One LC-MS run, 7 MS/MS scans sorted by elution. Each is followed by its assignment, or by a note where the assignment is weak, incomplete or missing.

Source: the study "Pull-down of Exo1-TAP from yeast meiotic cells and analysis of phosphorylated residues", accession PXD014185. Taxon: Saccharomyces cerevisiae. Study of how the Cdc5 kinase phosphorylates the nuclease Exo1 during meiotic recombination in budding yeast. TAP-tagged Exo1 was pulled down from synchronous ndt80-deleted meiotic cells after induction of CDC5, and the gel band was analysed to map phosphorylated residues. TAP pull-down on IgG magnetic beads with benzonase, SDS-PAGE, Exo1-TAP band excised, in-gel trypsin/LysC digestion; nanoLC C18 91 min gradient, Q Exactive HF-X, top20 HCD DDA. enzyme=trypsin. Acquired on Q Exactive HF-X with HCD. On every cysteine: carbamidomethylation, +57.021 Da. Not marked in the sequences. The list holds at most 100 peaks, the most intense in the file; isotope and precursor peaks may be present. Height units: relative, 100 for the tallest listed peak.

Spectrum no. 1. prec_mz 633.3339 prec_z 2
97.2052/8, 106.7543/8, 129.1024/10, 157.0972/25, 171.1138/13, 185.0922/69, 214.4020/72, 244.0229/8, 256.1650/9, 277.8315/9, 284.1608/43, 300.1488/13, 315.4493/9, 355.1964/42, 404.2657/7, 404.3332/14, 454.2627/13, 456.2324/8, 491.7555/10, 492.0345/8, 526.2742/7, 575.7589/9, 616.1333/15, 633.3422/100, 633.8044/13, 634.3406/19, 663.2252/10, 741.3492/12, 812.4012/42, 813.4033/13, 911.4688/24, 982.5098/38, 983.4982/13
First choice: [Acetyl]-AAVAVAQSNHQK
Match probability: 85%
Alternative assignments: anything else - 15%
Calculated mass: 1264.6524 Da; Precursor error: +0.7 ppm; Matched intensity: 51%; Source protein: Eisosome protein 1 (EIS1, Q05050)
Assignments: 185.0922 (b2+), 284.1608 (b3+), 812.4012 (y7+), 355.1964 (b4+), 982.5098 (y9+), 157.0972 (a2+), 911.4688 (y8+), 454.2627 (b5+), 813.4033 (y7+ 13C), 171.1138 (internal AV), 129.1024 (y1-H2O+), 491.7555 (y9++), 256.1650 (a3+), 456.2324 (y8++), 526.2742 (y4+)

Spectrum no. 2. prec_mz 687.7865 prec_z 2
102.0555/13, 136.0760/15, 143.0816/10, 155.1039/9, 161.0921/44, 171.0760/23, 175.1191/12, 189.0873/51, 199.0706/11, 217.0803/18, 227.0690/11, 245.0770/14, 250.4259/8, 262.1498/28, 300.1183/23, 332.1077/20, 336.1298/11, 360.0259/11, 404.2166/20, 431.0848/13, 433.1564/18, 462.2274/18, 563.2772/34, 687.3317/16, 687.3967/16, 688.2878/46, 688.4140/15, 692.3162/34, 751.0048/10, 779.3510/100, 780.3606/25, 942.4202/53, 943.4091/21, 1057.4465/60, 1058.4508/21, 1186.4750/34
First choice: TSEDYSETAESR
Match probability: 99%
Calculated mass: 1373.5583 Da; Precursor error: +0.1 ppm; Matched intensity: 75%; Source protein: Exodeoxyribonuclease 1 (EXO1, P39875); Specificity: one end was not made by the enzyme
Assignments: 779.3510 (y7+), 1057.4465 (y9+), 942.4202 (y8+), 189.0873 (b2+), 161.0921 (a2+), 563.2772 (y5+), 1186.4750 (y10+), 692.3162 (y6+), 262.1498 (y2+), 780.3606 (y7+ 13C), 171.0760 (b2-H2O+), 300.1183 (b3-H2O+), 1058.4508 (y9+ 13C), 332.1077 (internal SED), 217.0803 (internal SE), 433.1564 (b4+), 462.2274 (y4+), 136.0760 (immonium Y), 245.0770 (internal ED), 102.0555 (immonium E), 175.1191 (y1+), 199.0706 (internal SE-H2O)

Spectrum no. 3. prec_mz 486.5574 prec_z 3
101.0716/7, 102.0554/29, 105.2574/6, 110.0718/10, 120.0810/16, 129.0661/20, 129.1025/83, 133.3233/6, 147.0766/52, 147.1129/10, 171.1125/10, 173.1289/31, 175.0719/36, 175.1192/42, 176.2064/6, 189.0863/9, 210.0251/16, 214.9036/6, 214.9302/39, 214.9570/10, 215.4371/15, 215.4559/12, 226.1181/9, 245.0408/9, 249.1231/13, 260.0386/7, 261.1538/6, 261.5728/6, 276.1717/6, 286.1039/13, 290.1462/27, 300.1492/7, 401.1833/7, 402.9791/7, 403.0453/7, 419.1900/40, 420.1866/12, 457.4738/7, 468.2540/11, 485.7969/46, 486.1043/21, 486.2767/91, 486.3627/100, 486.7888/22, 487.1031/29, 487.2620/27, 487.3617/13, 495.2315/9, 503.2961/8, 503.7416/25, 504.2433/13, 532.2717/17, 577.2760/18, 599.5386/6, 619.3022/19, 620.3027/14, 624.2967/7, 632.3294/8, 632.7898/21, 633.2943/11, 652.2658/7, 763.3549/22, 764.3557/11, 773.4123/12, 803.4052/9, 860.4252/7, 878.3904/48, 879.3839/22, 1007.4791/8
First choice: SSEFKDGSSLEDR picked at isotope +1
Match probability: 99%
Calculated mass: 1455.6478 Da; Matched intensity: 37%; Source protein: Sporulation-specific protein 22 (SPO22, P40511)
Assignments: 147.0766 (a2+), 878.3904 (y8+), 175.1192 (y1+), 419.1900 (y3+), 175.0719 (b2+), 102.0554 (immonium E), 290.1462 (y2+), 503.7416 (y9++), 763.3549 (y7+), 632.7898 (y11-H2O++), 619.3022 (y5+), 577.2760 (y10++), 532.2717 (y4+), 120.0810 (immonium F), 620.3027 (y5+ 13C), 286.1039 (b3-H2O+), 504.2433 (y9++ 13C), 633.2943 (y11-H2O++ 13C), 764.3557 (y7+ 13C), 495.2315 (y9-NH3++), 401.1833 (y3-H2O+), 276.1717 (internal FK)

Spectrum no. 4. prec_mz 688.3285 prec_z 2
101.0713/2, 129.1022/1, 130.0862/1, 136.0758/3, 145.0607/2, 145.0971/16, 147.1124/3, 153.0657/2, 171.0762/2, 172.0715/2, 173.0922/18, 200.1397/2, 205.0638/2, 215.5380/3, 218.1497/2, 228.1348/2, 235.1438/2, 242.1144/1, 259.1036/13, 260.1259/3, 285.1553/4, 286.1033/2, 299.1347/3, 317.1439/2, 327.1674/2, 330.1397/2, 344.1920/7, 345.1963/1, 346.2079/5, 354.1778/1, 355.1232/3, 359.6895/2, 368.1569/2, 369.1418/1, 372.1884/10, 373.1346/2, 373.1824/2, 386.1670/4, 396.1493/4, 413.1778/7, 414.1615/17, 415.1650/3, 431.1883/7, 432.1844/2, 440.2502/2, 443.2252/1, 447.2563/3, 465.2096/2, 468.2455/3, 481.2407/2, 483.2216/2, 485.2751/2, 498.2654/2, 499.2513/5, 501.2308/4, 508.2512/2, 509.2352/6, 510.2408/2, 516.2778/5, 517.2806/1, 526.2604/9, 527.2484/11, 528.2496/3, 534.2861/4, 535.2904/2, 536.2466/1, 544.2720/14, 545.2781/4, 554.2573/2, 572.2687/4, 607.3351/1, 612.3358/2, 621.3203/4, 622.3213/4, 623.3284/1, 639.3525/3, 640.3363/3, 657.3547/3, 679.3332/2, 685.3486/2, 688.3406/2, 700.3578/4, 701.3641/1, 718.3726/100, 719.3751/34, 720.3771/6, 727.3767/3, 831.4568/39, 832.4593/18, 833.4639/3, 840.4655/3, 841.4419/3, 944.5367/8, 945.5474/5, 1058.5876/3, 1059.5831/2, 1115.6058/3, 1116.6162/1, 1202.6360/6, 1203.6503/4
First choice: [Acetyl]-AGDSYIENHSLK
Match probability: 35%
Alternative assignments: anything else - 65%
Assignments: 840.4655 (y7+), 727.3767 (y6+), 147.1124 (y1+), 355.1232 (b4-H2O+), 136.0758 (immonium Y), 286.1033 (b3+), 679.3332 (p-H2O++), 171.0762 (b2+), 153.0657 (b2-H2O+), 373.1346 (b4+), 129.1022 (y1-H2O+), 130.0862 (y1-NH3+)

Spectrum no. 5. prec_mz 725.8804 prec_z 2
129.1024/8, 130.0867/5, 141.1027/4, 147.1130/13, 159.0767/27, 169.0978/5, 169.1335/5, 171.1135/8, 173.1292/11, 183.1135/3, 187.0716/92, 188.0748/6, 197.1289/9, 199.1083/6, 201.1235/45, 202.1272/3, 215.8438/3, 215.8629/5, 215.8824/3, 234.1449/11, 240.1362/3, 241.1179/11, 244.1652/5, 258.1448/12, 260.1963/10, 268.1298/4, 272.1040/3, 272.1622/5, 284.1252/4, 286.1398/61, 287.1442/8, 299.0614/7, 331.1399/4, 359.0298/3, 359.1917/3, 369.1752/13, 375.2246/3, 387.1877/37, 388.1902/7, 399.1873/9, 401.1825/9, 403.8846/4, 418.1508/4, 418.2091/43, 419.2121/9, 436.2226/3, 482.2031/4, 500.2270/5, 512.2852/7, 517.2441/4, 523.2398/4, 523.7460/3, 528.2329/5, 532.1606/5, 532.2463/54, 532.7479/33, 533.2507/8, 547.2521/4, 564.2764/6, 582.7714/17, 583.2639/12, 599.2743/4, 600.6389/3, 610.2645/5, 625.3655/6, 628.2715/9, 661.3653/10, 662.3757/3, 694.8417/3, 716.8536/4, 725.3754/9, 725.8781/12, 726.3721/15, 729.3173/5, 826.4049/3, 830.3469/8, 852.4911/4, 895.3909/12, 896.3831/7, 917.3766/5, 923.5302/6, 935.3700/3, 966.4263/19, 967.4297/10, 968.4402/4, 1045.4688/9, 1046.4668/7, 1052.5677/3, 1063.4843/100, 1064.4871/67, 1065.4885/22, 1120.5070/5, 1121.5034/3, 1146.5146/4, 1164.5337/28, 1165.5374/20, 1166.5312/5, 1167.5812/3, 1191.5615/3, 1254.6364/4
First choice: [Delta:H(2)C(2)]-LGSDEANILHDIK
Match probability: 25%
Alternative assignments: anything else - 75%
Assignments: 147.1130 (y1+), 725.8781 (p++), 260.1963 (y2+), 197.1289 (b2+), 399.1873 (b4+), 129.1024 (y1-H2O+), 512.2852 (y4+), 625.3655 (y5+), 923.5302 (y8+), 130.0867 (y1-NH3+), 528.2329 (b5+), 169.1335 (a2+), 1254.6364 (y11+), 852.4911 (y7+), 599.2743 (b6+), 375.2246 (y3+), 1167.5812 (y10+), 1191.5615 (b11+), 1052.5677 (y9+), 826.4049 (b8+)

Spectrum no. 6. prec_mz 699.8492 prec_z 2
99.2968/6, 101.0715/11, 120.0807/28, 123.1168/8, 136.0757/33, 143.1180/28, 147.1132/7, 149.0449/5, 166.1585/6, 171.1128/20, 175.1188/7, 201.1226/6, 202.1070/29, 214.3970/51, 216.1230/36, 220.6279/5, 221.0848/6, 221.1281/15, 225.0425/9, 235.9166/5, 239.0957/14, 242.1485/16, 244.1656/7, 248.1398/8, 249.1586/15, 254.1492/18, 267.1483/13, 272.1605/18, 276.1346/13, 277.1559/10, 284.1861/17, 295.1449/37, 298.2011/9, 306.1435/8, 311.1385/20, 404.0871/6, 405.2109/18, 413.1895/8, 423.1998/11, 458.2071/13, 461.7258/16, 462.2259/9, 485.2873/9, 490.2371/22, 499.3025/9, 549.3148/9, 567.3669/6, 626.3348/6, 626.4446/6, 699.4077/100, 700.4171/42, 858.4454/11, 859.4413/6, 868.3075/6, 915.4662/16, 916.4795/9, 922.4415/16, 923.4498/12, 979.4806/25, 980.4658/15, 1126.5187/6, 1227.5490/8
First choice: AVTFGPEM[Oxidation]IFNR picked at isotope +1
Match probability: 98%
Calculated mass: 1396.6809 Da; Matched intensity: 28%; Source protein: U2 snRNP component HSH155 (HSH155, P49955)
Assignments: 143.1180 (a2+), 120.0807 (immonium F), 490.2371 (y8++), 171.1128 (b2+), 405.2109 (internal VTFG), 254.1492 (b3-H2O+), 272.1605 (b3+), 915.4662 (y8-CH4SO+), 922.4415 (y7+), 461.7258 (y7++), 923.4498 (y7+ 13C), 858.4454 (y7-CH4SO+), 549.3148 (y4+), 462.2259 (y7++ 13C), 306.1435 (internal TFG), 175.1188 (y1+), 244.1656 (a3+), 859.4413 (y7-CH4SO+ 13C)

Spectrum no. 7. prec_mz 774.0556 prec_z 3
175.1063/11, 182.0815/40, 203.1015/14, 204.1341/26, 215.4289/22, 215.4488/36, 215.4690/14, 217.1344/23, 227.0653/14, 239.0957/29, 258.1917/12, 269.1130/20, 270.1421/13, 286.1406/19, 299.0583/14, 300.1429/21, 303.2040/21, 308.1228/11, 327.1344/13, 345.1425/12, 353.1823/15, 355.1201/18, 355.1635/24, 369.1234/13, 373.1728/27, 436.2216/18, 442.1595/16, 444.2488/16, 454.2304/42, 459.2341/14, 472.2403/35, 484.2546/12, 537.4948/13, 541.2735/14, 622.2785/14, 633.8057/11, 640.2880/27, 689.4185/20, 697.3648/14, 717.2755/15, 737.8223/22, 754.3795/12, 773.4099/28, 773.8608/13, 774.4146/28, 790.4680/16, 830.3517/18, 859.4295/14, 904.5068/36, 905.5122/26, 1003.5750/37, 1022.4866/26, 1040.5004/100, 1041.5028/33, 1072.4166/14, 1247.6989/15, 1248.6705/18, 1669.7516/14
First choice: EDQSEQIQNPFVNTSSLVVGK picked at isotope +1
Match probability: 90%
Calculated mass: 2318.1390 Da; Matched intensity: 26%; Source protein: Protein RED1 (RED1, P14291)
Assignments: 1003.5750 (y10+), 904.5068 (y9+), 905.5122 (y9+ 13C), 204.1341 (y2+), 303.2040 (y3+), 689.4185 (y7+), 355.1201 (b3-H2O+), 830.3517 (b7+), 444.2488 (y9-NH3++), 442.1595 (b4-H2O+), 790.4680 (y8+), 717.2755 (b6+), 1247.6989 (y12+), 227.0653 (b2-H2O+), 484.2546 (internal QIQN), 345.1425 (a3+)